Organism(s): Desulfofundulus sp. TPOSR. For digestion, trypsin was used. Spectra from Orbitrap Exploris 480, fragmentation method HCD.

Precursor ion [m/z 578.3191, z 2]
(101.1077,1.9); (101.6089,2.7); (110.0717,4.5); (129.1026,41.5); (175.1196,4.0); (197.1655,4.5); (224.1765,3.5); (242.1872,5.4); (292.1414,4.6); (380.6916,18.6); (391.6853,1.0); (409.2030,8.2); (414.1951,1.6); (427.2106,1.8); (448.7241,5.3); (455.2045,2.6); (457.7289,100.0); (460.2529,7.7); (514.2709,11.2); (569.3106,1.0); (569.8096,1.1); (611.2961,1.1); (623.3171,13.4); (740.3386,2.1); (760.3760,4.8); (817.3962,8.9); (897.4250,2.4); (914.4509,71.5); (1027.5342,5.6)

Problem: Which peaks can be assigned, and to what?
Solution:
175.1196 y1 +R
460.2529 y4 +GVE
623.3171 y5 +Y
760.3760 y6 +H
380.6916 y6++
817.3962 y7 +G
409.2030 y7++
914.4509 y8 +P
457.7289 y8++
1027.5342 y9 +L
514.2709 y9++
242.1872 b2 +KL
897.4250 y8-NH3
448.7241 y8-H2O++
224.1765 b2-H2O
101.1077 a1
569.3106 precursor-H2O++
569.8096 precursor-NH3++
292.1414 internal PGH
455.2045 internal PGHY
611.2961 internal PGHYGV
110.0717 H immonium

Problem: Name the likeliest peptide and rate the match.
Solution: KLPGHYGVER [0.99]

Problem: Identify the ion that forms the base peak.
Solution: Peak at m/z 457.7289, assigned y8++: the last 8 residues (PGHYGVER), charge 2+.